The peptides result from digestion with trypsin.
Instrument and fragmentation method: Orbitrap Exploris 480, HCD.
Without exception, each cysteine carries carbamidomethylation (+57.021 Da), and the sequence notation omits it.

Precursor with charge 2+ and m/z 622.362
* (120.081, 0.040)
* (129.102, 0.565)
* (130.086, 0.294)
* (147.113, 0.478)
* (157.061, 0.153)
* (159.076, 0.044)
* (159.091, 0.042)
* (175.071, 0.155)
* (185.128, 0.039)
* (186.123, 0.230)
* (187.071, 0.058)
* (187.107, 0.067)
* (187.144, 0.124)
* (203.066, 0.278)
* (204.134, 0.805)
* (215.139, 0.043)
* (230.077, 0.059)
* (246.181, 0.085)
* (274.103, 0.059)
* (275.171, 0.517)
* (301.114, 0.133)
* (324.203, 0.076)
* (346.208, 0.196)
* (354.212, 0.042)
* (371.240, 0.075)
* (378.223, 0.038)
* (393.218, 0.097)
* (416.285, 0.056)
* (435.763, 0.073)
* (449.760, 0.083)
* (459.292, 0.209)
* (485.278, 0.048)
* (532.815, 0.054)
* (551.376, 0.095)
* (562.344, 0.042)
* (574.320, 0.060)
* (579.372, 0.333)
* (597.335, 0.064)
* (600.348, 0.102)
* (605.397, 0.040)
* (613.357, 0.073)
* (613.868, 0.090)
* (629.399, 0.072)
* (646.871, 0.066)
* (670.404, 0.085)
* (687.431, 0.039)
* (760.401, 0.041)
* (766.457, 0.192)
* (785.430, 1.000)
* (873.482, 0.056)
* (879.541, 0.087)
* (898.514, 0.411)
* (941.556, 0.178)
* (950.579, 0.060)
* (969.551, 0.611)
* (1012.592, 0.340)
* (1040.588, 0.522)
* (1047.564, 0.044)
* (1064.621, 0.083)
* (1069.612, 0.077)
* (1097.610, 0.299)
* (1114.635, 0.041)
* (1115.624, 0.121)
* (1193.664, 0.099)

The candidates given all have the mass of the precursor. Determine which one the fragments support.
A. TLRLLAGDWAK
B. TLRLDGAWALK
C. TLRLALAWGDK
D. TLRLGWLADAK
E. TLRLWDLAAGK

E, sequence TLRLWDLAAGK. The b and y ions that match come to 6 for A, 6 for B, 6 for C, 6 for D and 19 for E.

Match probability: 85%
Lower-ranked matches: TIRLWDLAAGK, probability 15%
Fragment ions (best match):
m/z 785.430: b_6
m/z 204.134: y_2
m/z 969.551: b_8
m/z 129.102: y_1-18
m/z 1040.588: b_9
m/z 275.171: y_3
m/z 147.113: y_1
m/z 898.514: b_7
m/z 1012.592: a_9
m/z 1097.610: b_10
m/z 130.086: y_1-17
m/z 186.123: y_2-18
m/z 459.292: y_5
m/z 346.208: y_4
m/z 941.556: a_8
m/z 187.144: a_2
m/z 393.218: b_6^2
m/z 670.404: b_5
m/z 449.760: b_7^2
m/z 1069.612: a_10
m/z 371.240: b_3
m/z 613.357: prec-18^2
m/z 187.107: y_2-17
m/z 574.320: y_6
m/z 873.482: y_8
m/z 485.278: b_8^2
m/z 215.139: b_2
m/z 159.091: imm W
m/z 354.212: b_3-17
m/z 760.401: y_7
m/z 185.128: int LA